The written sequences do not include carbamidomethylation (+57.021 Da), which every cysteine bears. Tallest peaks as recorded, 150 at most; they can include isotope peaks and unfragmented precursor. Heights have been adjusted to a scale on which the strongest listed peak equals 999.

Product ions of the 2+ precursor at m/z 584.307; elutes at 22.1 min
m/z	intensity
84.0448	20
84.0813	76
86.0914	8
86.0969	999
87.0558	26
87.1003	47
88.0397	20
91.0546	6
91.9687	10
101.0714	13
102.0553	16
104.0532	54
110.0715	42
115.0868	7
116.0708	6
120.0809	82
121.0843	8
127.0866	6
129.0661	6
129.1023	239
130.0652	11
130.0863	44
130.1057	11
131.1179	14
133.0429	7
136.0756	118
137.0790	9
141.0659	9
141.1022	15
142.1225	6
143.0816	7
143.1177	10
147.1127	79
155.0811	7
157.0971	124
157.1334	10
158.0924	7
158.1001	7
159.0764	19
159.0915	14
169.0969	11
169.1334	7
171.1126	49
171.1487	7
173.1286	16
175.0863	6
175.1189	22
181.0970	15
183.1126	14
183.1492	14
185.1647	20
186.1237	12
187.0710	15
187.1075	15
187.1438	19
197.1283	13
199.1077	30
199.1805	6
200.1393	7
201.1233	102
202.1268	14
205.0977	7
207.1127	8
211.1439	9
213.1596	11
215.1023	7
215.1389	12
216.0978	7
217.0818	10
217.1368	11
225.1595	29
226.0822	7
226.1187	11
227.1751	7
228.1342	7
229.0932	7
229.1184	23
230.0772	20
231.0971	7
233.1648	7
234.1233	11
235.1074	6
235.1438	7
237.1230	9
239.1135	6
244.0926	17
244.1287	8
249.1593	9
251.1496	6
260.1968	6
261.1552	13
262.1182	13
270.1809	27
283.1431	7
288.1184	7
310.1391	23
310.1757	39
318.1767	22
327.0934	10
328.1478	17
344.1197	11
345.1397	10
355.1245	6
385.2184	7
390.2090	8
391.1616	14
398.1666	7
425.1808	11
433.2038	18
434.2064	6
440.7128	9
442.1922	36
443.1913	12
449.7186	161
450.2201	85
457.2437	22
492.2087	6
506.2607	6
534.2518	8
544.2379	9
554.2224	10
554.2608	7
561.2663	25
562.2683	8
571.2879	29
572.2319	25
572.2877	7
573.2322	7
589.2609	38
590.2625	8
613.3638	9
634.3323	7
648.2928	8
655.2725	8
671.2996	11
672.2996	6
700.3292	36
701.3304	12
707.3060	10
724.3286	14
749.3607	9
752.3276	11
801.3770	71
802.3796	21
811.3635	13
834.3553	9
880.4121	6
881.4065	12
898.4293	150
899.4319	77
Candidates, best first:
1) GVIPTENFYK: confident
Chemical formula: C55H82N12O16
Monoisotopic mass: 1166.5972 Da
Intensity explained: 73%
Bond coverage: 8 of 9
Residues whose order the peaks leave open: G1-V2
Assignments: 84.0448 [immonium E-H2O] | 84.0813 [immonium K-NH3] | 86.0969 [immonium L/I] | 87.0558 [immonium N] | 87.1003 [immonium L/I 13C] | 102.0553 [immonium E] | 120.0809 [immonium F] | 121.0843 [immonium F 13C] | 129.1023 [a2] | 130.0863 [y1-NH3] | 130.1057 [a2 13C] | 136.0756 [immonium Y] | 137.0790 [immonium Y 13C] | 147.1127 [y1] | 157.0971 [b2] | 158.1001 [b2 13C] | 171.1126 [int PT-CO] | 181.0970 [int PT-H2O] | 183.1492 [int IP-CO] | 185.1647 [int VI-CO] | 199.1077 [int PT] | 211.1439 [int IP] | 213.1596 [int VI] | 216.0978 [int EN-CO] | 226.0822 [int EN-H2O] | 231.0971 [int TE] | 234.1233 [int NF-CO] | 244.0926 [int EN] | 262.1182 [int NF] | 270.1809 [b3] | 310.1391 [int PTE-H2O] | 310.1757 [y2] | 328.1478 [int PTE] | 345.1397 [int TEN] | 391.1616 [int ENF] | 425.1808 [int NFY] | 440.7128 [y7-H2O++] | 442.1922 [int PTEN] | 443.1913 [int PTEN 13C] | 449.7186 [y7++] | 450.2201 [y7++ 13C] | 457.2437 [y3] | 492.2087 [int TENF] | 506.2607 [y8++] | 554.2224 [int ENFY] | 554.2608 [y4-NH3] | 571.2879 [y4] | 572.2877 [y4 13C] | 589.2609 [int PTENF] | 590.2625 [int PTENF 13C] | 700.3292 [y5] | 701.3304 [y5 13C] | 752.3276 [int PTENFY] | 801.3770 [y6] | 802.3796 [y6 13C] | 880.4121 [y7-H2O] | 881.4065 [y7-NH3] | 898.4293 [y7] | 899.4319 [y7 13C]

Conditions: Digestion: trypsin. Mass spectrometer Q Exactive, fragmentation HCD.